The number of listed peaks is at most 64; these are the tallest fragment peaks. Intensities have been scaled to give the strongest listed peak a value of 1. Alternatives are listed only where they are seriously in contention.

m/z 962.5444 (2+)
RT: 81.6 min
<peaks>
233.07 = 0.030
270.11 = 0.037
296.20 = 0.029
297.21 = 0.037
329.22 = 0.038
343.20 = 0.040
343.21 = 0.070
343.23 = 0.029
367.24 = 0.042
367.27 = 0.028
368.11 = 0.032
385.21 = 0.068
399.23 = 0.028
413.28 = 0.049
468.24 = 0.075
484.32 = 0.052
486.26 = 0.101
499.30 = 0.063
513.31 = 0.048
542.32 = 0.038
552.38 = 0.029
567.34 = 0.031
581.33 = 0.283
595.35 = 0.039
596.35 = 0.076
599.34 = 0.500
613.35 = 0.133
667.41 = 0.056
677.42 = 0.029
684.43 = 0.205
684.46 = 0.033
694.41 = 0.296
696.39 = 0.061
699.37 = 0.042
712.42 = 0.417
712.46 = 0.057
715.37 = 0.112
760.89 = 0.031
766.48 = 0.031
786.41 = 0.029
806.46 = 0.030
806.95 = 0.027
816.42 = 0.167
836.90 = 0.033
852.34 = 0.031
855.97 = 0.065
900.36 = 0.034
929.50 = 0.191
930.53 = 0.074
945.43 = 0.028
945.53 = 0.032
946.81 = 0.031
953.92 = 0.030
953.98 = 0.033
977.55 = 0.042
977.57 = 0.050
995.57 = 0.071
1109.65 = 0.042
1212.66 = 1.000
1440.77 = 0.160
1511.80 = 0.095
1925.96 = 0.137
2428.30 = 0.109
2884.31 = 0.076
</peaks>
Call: ITVVADLPSVITSEGVPAR (99%)
PTMs: none | Chemical formula: C85H146N22O28 | Precursor mass error: +3.4 ppm | Precursor neutral mass: 1923.074 Da | Order taken from the database: I1-V4, P8-V10, S13-E14, G15-V16, P17-R19
Matched peaks: 343.21: y3, 499.30: y5, 715.37: y7, 816.42: y8, 929.50: y9, 1212.66: y12, 1440.77: y14, 1511.80: y15, 413.28: b4, 599.34: b6, 712.42: b7, 995.57: b10, 296.20: b3-18, 581.33: b6-18, 694.41: b7-18, 977.57: b10-18, 684.43: a7, 385.21: internal VVAD

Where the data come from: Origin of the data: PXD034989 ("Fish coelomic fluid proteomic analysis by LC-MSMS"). For digestion, trypsin was used. MS used: timsTOF Pro.